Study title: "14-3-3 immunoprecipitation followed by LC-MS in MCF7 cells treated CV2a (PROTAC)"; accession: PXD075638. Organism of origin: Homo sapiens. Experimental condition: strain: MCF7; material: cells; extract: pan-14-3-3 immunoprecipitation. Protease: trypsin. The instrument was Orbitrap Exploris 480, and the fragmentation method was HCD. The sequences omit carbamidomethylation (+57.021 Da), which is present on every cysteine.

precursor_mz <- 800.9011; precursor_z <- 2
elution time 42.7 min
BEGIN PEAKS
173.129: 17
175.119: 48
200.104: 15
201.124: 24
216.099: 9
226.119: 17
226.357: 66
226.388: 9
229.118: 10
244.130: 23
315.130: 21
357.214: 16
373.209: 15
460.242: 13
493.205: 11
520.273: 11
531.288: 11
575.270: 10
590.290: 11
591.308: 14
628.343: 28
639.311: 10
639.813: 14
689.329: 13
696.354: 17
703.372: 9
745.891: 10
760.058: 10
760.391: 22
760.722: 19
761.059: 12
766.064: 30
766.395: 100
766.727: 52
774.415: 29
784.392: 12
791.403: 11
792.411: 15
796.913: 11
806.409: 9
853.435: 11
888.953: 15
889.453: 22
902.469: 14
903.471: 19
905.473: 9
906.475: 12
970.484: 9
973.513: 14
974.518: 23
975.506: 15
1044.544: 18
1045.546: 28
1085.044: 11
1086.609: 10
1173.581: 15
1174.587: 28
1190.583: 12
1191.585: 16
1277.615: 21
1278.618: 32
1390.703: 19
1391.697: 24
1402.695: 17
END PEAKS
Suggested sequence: AQDLEAAQALAQSER
Probability correct: 99%
Error: +1.5 ppm; Cleavages seen: 10 of 14; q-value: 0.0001; Protein match: Unconventional myosin-Vb (MYO5B, Q9ULV0); Species: Homo sapiens; Observed mass: 1599.788 Da
Peaks accounted for:
175.12	y1
200.10	b2
315.13	b3
590.29	y5
703.37	y6
774.42	y7
902.47	y8
973.51	y9
1044.54	y10
1173.58	y11